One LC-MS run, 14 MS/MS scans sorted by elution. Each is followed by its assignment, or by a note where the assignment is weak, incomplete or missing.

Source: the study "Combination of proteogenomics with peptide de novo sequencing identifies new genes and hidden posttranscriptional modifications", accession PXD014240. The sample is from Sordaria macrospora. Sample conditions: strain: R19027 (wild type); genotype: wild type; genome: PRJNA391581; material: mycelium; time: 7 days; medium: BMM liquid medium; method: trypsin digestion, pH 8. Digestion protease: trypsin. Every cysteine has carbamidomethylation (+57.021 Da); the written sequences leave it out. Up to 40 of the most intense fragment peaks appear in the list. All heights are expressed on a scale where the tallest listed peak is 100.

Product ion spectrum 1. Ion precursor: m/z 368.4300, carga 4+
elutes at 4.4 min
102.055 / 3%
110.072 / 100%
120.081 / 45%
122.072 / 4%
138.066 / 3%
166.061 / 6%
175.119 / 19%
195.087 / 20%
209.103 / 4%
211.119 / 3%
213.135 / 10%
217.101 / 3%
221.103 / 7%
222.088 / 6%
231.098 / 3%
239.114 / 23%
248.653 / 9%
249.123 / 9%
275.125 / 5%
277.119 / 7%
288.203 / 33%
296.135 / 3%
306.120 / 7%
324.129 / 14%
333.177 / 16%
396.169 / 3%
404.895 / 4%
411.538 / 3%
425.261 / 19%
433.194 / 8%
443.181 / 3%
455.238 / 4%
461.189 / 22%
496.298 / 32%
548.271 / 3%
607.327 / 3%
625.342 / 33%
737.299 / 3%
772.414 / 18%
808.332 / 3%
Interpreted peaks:
mz,ion
175.119,y1 +R
288.203,y2 +I
425.261,y3 +H
213.135,y3^2+
496.298,y4 +A
248.653,y4^2+
625.342,y5 +E
772.414,y6 +F
455.238,y7^2+ +H
548.271,y9^2+ +GE
411.538,y10^3+ +H
239.114,b2 +TH
433.194,b4 +HG
217.101,b4^2+
607.327,y5-18
221.103,b2-18
211.119,a2
195.087,internal-HG
209.103,internal-AH
249.123,internal-FE-28
275.125,internal-HH
277.119,internal-FE
306.120,internal-HGE-18
324.129,internal-HGE
461.189,internal-HHGE
102.055,immonium E
110.072,immonium H
120.081,immonium F
Proposed sequence: THHGEHFEAHIR
Match confidence: confident
Matched intensity: 89%; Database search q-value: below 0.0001; Taxon: Sordaria macrospora; Neutral mass: 1469.691 Da

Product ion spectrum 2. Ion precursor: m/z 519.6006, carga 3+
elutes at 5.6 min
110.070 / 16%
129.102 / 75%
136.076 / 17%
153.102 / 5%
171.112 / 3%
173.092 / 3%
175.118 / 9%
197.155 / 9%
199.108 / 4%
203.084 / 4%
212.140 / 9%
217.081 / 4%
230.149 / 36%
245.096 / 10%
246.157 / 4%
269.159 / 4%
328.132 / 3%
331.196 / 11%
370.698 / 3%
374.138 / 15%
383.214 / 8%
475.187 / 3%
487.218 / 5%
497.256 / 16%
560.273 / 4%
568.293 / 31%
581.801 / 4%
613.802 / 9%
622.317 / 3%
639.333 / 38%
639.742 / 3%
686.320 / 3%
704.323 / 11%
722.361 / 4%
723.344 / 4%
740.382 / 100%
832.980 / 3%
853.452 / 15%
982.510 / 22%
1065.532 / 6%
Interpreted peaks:
mz,ion
175.118,y1 +R
246.157,y2 +A
383.214,y3 +H
497.256,y4 +N
568.293,y5 +A
639.333,y6 +A
740.382,y7 +T
370.698,y7^2+
853.452,y8 +I
982.510,y9 +E
613.802,y11^2+ +PM[Oxidation]
230.149,b2 +TK
331.196,b3 +T
704.323,b6 +PM[Oxidation]E
622.317,y6-17
722.361,y7-18
723.344,y7-17
581.801,y11-64^2+
212.140,b2-18
686.320,b6-18
171.112,internal-TP-28
173.092,internal-TA
199.108,internal-TP
245.096,internal-PM[Oxidation]
374.138,internal-PM[Oxidation]E
475.187,internal-TPM[Oxidation]E
487.218,internal-PM[Oxidation]EI
110.070,immonium H
Proposed sequence: TKTPM[Oxidation]EITAANHAR
Match confidence: confident
Matched intensity: 75%; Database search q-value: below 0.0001; Taxon: Sordaria macrospora; Neutral mass: 1555.780 Da

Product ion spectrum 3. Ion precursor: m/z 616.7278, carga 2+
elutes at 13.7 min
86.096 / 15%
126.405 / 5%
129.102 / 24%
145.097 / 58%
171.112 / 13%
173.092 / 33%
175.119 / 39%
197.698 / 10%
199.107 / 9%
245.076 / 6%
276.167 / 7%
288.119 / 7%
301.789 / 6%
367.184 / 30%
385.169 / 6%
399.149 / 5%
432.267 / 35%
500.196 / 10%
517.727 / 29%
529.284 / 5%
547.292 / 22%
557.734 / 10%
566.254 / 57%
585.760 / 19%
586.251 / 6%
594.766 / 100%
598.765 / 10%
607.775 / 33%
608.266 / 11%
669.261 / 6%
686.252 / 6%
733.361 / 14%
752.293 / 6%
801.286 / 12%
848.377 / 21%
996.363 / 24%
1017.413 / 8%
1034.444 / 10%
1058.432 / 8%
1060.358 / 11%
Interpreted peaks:
mz,ion
669.261,y5
1060.358,y8 +DEM[Oxidation]
173.092,b2 +TA
288.119,b3 +D
129.102,y1-18
752.293,y6-64
996.363,y8-64
399.149,b4-18
500.196,b5-64
145.097,a2
Proposed sequence: TADEM[Oxidation]DEM[Oxidation]MK
Match confidence: tentative
Alternative assignments: TADEM[Oxidation]DEMM[Oxidation]K, tentative
Positional isomers that this scan does not fully resolve.
Taxon: Sordaria macrospora; Neutral mass: 1231.441 Da

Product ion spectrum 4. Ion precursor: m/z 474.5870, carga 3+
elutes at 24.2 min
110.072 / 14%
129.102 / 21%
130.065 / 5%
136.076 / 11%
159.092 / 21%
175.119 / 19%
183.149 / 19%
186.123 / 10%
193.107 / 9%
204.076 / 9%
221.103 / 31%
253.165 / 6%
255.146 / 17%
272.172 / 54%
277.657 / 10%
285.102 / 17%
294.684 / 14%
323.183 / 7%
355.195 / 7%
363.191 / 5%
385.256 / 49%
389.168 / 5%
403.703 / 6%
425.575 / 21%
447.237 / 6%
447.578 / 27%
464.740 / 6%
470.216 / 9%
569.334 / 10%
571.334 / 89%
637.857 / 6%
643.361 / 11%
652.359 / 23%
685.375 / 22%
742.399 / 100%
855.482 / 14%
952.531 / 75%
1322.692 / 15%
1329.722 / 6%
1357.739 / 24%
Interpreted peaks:
mz,ion
175.119,y1 +R
272.172,y2 +P
385.256,y3 +L
571.334,y4 +W
685.375,y5 +N
742.399,y6 +G
855.482,y7 +I
952.531,y8 +P
569.334,y10^2+ +GK
637.857,y11^2+ +H
425.575,y11^3+
285.102,b2 +M[Oxidation]H
470.216,b4 +GK
255.146,y2-17
277.657,y4-17^2+
363.191,y6-17^2+
221.103,b2-64
186.123,internal-GK
323.183,internal-HGK
110.072,immonium H
159.092,immonium W
Proposed sequence: M[Oxidation]HGKPIGNWLPR
Match confidence: confident
Matched intensity: 72%; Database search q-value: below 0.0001; Taxon: Sordaria macrospora; Neutral mass: 1420.739 Da

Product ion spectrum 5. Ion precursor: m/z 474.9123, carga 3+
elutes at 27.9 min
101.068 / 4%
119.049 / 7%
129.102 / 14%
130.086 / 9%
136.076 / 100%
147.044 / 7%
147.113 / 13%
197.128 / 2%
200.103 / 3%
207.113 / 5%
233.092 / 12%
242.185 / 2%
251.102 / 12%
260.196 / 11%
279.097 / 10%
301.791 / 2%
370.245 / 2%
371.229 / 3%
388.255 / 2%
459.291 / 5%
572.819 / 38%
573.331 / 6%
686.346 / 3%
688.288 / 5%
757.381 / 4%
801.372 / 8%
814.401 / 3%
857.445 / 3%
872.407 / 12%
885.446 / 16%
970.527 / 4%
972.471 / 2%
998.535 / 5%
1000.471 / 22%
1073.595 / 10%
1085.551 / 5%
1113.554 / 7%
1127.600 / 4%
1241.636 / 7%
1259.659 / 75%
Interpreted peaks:
mz,ion
147.113,y1 +K
260.196,y2 +L
388.255,y3 +Q
459.291,y4 +A
1073.595,y9
572.819,y10^2+ +A
1259.659,y11 +D
279.097,b2 +YD
129.102,y1-18
130.086,y1-17
242.185,y2-18
370.245,y3-18
371.229,y3-17
1127.600,y10-17
1241.636,y11-18
251.102,a2
200.103,internal-AQ
136.076,immonium Y
Proposed sequence: YDASREELAQLK
Match confidence: confident
Matched intensity: 69%; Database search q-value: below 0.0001; Taxon: Sordaria macrospora; Neutral mass: 1421.715 Da

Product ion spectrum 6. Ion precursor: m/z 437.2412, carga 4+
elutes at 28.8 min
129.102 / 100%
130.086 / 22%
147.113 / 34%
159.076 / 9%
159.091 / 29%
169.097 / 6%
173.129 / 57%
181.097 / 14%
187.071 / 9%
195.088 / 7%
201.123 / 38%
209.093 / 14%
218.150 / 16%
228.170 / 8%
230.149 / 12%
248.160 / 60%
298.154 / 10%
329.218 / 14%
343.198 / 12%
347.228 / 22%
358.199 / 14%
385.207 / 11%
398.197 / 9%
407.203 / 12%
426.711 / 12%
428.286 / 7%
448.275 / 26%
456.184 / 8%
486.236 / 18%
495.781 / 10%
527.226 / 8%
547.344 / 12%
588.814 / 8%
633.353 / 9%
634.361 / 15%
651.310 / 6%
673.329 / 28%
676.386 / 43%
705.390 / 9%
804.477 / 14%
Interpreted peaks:
mz,ion
147.113,y1 +K
248.160,y2 +T
347.228,y3 +V
448.275,y4 +T
547.344,y5 +V
676.386,y6 +E
804.477,y7 +K
495.781,y8^2+ +W
588.814,y10^2+ +GE
228.170,b2 +VK
343.198,b3 +D
129.102,y1-18
130.086,y1-17
230.149,y2-18
329.218,y3-18
159.076,internal-GE-28
173.129,internal-VT-28
187.071,internal-GE
201.123,internal-VT
159.091,immonium W
Proposed sequence: VKDINGEWKEVTVTK
Match confidence: confident
Matched intensity: 70%; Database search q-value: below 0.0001; Taxon: Sordaria macrospora; Neutral mass: 1744.936 Da

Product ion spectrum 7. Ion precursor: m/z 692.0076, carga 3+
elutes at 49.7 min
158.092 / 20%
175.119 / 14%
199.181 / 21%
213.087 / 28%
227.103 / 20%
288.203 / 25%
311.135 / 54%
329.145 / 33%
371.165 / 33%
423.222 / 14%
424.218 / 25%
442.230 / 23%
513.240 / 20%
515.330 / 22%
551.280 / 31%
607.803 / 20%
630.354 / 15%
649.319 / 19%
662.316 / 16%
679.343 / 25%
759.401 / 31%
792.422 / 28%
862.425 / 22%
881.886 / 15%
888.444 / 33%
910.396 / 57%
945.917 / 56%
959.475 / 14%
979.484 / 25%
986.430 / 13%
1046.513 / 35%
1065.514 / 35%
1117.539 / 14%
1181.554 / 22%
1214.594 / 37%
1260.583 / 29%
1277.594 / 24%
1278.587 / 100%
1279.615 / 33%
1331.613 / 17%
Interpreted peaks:
mz,ion
551.280,y4
679.343,y5 +Q
792.422,y6 +L
1065.514,y9 +SGE
1277.594,y11 +PD
329.145,b3 +EAQ
442.230,b4 +I
662.316,y5-17
1260.583,y11-17
311.135,b3-18
424.218,b4-18
Proposed sequence: EAQIVAGQPDSGELQFQEK
Match confidence: fairly confident
Matched intensity: 29%; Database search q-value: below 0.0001; Taxon: Sordaria macrospora; Neutral mass: 2073.001 Da
Probable co-eluting peptide: AAAPEPEPVPASAEEDAGVIR, 3+, precursor 692.68. Ions: y1 175.119, y2 288.203, y5 515.330, y6 630.354, y7 759.401, b9 862.425, y8 888.444, b10 959.475, y10 1046.513, y11 1117.539, y12 1214.594

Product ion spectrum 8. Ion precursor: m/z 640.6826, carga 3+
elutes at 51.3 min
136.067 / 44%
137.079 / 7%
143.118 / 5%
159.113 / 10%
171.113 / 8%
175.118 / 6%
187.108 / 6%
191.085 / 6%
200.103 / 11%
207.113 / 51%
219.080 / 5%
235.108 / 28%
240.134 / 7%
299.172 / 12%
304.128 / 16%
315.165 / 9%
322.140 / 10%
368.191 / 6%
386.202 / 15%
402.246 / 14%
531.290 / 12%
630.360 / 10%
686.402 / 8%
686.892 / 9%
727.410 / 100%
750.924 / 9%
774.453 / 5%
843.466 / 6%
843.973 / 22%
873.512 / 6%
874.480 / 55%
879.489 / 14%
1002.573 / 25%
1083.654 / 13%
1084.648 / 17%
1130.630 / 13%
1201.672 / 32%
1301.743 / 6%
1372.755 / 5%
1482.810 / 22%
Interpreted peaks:
mz,ion
774.453,y7
873.512,y8 +V
1083.654,y10 +PL
219.080,b2 +M[Oxidation]A
315.165,y3-17
191.085,a2
Proposed sequence: M[Oxidation]AVDYQIPLVTNVKNAK
Match confidence: fairly confident
Matched intensity: 7%; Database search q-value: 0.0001; Taxon: Sordaria macrospora; Neutral mass: 1919.026 Da

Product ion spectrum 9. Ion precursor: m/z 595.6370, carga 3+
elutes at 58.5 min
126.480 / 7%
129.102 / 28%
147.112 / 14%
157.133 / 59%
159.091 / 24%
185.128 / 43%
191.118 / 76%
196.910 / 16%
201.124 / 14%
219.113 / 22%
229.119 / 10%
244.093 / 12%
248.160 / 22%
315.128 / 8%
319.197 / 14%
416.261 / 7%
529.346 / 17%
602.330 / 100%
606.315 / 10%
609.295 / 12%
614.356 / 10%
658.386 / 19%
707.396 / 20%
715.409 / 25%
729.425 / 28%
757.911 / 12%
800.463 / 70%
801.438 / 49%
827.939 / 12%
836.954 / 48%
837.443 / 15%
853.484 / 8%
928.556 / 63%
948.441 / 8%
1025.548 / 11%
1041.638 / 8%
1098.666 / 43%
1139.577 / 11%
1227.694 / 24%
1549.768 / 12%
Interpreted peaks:
mz,ion
147.112,y1 +K
248.160,y2 +T
319.197,y3 +A
602.330,y5 +PW
715.409,y6 +I
1139.577,y10
219.113,b2 +FA
129.102,y1-18
1549.768,y14-17
191.118,a2
315.128,internal-AQD
159.091,immonium W
Proposed sequence: FAQDLADTAHIPWATK
Match confidence: fairly confident
Matched intensity: 35%; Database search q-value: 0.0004; Taxon: Sordaria macrospora; Neutral mass: 1783.889 Da
Probable co-eluting peptide: IASTWEGIKAAEILQR, 3+, precursor 596.00. Ions: b2 185.128, y3 416.261, y4 529.346, y5 658.386, y6 729.425, y7 800.463, y8 928.556, y9 1041.638, y10 1098.666

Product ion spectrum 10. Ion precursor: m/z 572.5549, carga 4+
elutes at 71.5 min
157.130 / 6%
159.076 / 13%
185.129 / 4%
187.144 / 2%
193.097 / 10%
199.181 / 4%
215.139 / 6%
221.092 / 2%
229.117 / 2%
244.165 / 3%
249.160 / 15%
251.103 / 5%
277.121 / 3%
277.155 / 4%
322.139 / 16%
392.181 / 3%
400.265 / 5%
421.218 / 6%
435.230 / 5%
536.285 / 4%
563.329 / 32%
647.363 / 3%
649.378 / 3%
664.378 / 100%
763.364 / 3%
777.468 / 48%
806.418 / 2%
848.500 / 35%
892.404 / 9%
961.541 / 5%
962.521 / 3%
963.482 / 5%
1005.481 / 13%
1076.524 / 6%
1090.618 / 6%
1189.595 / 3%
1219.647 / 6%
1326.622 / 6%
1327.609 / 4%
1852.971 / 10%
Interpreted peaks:
mz,ion
244.165,y2 +PK
400.265,y3 +R
563.329,y4 +Y
664.378,y5 +T
777.468,y6 +I
848.500,y7 +A
1090.618,y9 +EL
1219.647,y10 +E
1852.971,y15
159.076,b2 +TG
322.139,b3 +Y
435.230,b4 +I
1326.622,b11
647.363,y5-17
185.129,internal-LA
187.144,internal-IT-28
193.097,internal-GY-28
215.139,internal-IT
221.092,internal-GY
229.117,internal-ID
249.160,internal-YI-28
277.155,internal-YI
392.181,internal-YID
421.218,internal-TYR
Proposed sequence: TGYIDYNKLEELAITYRPK
Match confidence: confident
Matched intensity: 81%; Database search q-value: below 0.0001; Taxon: Sordaria macrospora; Neutral mass: 2286.190 Da

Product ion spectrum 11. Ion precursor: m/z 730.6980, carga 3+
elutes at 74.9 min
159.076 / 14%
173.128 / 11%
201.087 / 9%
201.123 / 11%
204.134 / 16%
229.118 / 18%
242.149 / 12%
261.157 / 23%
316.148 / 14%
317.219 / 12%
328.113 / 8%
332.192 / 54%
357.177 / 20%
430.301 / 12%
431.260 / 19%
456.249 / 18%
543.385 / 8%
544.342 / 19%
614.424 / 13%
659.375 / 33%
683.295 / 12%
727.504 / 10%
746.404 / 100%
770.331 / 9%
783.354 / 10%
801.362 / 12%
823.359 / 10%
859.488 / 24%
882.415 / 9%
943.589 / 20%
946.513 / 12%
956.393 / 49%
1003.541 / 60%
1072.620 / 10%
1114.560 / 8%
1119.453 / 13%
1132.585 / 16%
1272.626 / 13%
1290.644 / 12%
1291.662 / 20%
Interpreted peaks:
mz,ion
261.157,y2 +NK
332.192,y3 +A
431.260,y4 +V
544.342,y5 +L
659.375,y6 +D
746.404,y7 +S
859.488,y8 +L
946.513,y9 +S
1003.541,y10 +G
1132.585,y11 +E
1290.644,y13 +SA
242.149,b3 +GAL
357.177,b4 +D
456.249,b5 +V
801.362,b8 +EDT
1114.560,y11-18
1272.626,y13-18
783.354,b8-18
882.415,b9-18
159.076,internal-SA
173.128,internal-TV-28
201.087,internal-AE
201.123,internal-TV
229.118,internal-LD
316.148,internal-DTV
Proposed sequence: GALDVEDTVSAEGSLSDLVANK
Match confidence: confident
Matched intensity: 71%; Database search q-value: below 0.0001; Taxon: Sordaria macrospora; Neutral mass: 2189.072 Da
Probable co-eluting peptide: HTIESDSADYESELAIIIGK, 3+, precursor 731.03. Ions: y2 204.134, y3 317.219, y4 430.301, y5 543.385, y6 614.424, b6 683.295, y7 727.504, b7 770.331, b9 956.393, y10 1072.620, b10 1119.453

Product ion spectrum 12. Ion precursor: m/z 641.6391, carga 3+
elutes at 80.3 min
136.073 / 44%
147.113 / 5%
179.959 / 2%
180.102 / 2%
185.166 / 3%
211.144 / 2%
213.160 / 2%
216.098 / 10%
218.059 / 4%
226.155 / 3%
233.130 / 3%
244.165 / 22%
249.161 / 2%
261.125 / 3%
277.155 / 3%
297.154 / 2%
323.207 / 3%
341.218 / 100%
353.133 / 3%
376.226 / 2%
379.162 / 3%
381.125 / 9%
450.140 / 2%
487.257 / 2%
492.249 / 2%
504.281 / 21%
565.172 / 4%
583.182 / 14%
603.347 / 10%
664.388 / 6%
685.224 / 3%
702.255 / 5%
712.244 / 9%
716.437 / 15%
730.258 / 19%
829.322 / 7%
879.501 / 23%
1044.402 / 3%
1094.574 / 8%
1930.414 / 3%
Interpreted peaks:
mz,ion
147.113,y1 +K
244.165,y2 +P
341.218,y3 +P
504.281,y4 +Y
603.347,y5 +V
716.437,y6 +L
879.501,y7 +Y
1094.574,y9 +SQ
218.059,b2 +CG
381.125,b3 +Y
583.182,b5 +SD
730.258,b6 +F
829.322,b7 +V
1044.402,b9 +SQ
226.155,y2-18
323.207,y3-18
487.257,y4-17
450.140,b4-18
565.172,b5-18
712.244,b6-18
353.133,a3
702.255,a6
185.166,internal-LV-28
213.160,internal-LV
216.098,internal-SQ
233.130,internal-YP-28
249.161,internal-YL-28
261.125,internal-YP
277.155,internal-YL
376.226,internal-YLV
379.162,internal-SQY
492.249,internal-SQYL
136.073,immonium Y
Proposed sequence: CGYSDFVSQYLVYPPK
Match confidence: confident
Matched intensity: 95%; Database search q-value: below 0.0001; Taxon: Sordaria macrospora; Neutral mass: 1921.895 Da

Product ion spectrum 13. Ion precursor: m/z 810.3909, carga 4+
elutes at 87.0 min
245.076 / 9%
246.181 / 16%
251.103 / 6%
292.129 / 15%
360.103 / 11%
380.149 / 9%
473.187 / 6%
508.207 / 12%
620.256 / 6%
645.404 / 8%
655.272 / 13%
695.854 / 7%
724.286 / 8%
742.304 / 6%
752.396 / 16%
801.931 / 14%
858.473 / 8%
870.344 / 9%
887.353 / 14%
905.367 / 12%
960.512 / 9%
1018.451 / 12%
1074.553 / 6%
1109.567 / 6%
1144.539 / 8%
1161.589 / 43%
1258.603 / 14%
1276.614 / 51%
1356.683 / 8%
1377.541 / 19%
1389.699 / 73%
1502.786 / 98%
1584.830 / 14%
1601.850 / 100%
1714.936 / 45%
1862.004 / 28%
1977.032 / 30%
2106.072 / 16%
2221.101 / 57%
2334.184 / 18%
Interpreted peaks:
mz,ion
246.181,y2 +VK
645.404,y5 +KRD
960.512,y8 +GEE
1074.553,y9 +N
1161.589,y10 +S
1276.614,y11 +D
1389.699,y12 +I
1502.786,y13 +L
1601.850,y14 +V
1714.936,y15 +L
1862.004,y16 +F
1977.032,y17 +D
2106.072,y18 +E
2221.101,y19 +D
2334.184,y20 +I
380.149,b3 +TDY
508.207,b4 +Q
655.272,b5 +F
742.304,b6 +S
905.367,b7 +Y
1018.451,b8 +I
1377.541,b11 +DED
1258.603,y11-18
1584.830,y14-17
887.353,b7-18
245.076,internal-DE
251.103,internal-SY
292.129,internal-YQ
360.103,internal-DED
473.187,internal-IDED
Proposed sequence: TDYQFSYIDEDFLVLIDSNGEEKRDVK
Match confidence: confident
Matched intensity: 89%; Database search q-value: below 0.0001; Taxon: Sordaria macrospora; Neutral mass: 3237.534 Da

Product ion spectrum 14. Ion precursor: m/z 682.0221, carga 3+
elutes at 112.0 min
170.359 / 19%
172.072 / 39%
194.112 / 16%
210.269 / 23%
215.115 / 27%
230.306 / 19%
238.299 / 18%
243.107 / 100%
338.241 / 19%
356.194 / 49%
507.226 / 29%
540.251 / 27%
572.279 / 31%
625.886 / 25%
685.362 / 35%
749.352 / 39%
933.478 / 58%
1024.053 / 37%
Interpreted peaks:
mz,ion
507.226,y4
749.352,y6 +LE
933.478,y8 +AL
172.072,b2 +NG
243.107,b3 +A
356.194,b4 +I
572.279,y5-64
685.362,y6-64
215.115,a3
Proposed sequence: NGAIVPMEVTVALLENAM[Oxidation]R
Match confidence: fairly confident
Matched intensity: 67%; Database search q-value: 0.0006; Taxon: Sordaria macrospora; Neutral mass: 2043.044 Da